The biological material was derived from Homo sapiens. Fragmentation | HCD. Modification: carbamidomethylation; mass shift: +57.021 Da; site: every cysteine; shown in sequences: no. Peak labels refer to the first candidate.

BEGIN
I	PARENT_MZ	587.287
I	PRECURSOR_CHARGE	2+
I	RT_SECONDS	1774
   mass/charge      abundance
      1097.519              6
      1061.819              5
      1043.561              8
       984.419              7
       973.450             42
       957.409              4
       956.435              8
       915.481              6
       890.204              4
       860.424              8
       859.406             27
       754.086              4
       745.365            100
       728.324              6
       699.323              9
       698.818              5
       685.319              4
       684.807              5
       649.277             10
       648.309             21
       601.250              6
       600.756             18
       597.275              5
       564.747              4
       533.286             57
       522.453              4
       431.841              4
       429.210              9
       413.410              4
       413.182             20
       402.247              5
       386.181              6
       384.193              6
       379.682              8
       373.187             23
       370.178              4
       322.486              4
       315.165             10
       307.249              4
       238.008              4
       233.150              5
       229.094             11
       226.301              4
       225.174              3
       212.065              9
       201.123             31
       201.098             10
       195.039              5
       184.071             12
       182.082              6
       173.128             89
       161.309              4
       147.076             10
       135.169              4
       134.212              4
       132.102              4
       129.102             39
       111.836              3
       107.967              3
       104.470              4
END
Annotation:
147.076,y1 +Q
402.247,y3 +RV
533.286,y4 +M
648.309,y5 +D
745.365,y6 +P
373.187,y6++
859.406,y7 +N
973.450,y8 +N
201.123,b2 +SI
315.165,b3 +N
429.210,b4 +N
956.435,y8-NH3
173.128,a2
201.098,int NN-CO
229.094,int NN
Top candidate: SINNPDMRVQ (99%)
Modifications: none; Formula: C47H80N16O17S; Calculated monoisotopic mass: 1172.5608 Da; Explained intensity: 60%; Backbone bonds with an ion: 7 of 9; Protein: ATP-citrate synthase (ACLY, P53396); Taxon: Homo sapiens; Observed mass: 1172.559 Da; Order not shown by the fragments: S1-I2, R8-V9